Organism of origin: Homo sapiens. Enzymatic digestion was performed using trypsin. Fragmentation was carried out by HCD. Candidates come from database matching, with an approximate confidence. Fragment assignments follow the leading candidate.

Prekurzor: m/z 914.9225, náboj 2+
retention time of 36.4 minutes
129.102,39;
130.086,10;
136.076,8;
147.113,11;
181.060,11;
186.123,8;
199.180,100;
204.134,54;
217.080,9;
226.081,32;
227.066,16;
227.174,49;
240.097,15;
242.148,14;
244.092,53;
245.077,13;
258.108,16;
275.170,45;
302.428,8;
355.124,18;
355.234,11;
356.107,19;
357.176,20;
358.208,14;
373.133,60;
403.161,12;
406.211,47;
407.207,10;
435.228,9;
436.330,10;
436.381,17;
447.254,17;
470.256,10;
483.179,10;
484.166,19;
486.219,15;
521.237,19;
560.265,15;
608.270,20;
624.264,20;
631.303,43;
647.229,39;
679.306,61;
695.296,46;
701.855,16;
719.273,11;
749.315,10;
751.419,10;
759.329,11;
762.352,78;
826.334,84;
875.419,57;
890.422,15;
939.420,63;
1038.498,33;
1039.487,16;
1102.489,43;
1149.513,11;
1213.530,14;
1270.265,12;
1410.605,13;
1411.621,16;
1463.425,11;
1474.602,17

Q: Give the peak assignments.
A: 147.113 [y1]; 204.134 [y2]; 275.170 [y3]; 406.211 [y4]; 521.237 [y5]; 608.270 [y6]; 679.306 [y7]; 826.334 [y8]; 939.420 [y9]; 1102.489 [y10]; 1474.602 [y13]; 227.174 [b2]; 355.234 [b3]; 470.256 [b4]; 890.422 [b7]; 129.102 [y1-H2O]; 130.086 [y1-NH3]; 186.123 [y2-H2O]; 1213.530 [y11-NH3]; 199.180 [a2]; 217.080 [internal-DE-CO]; 227.066 [internal-DE-H2O]; 240.097 [internal-EQ-H2O]; 242.148 [internal-LQ]; 244.092 [internal-QD]; 245.077 [internal-DE]; 258.108 [internal-EQ]; 355.124 [internal-QDE-H2O]; 357.176 [internal-LQD]; 373.133 [internal-QDE]; 486.219 [internal-LQDE]; 136.076 [imm Y]

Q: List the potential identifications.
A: {"ILQDEQYLM[+15.9949]ASDMAGK": "very strong, 99%"}

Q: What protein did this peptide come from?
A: DDB1- and CUL4-associated factor 4 (DCAF4, Q8WV16), residues 378 to 393.

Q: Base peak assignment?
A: m/z 199.180 is assigned as a2, that is, the first 2 residues (IL), charge 1+, minus CO.

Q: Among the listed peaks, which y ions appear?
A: y1, y2, y3, y4, y5, y6, y7, y8, y9, y10 and y13.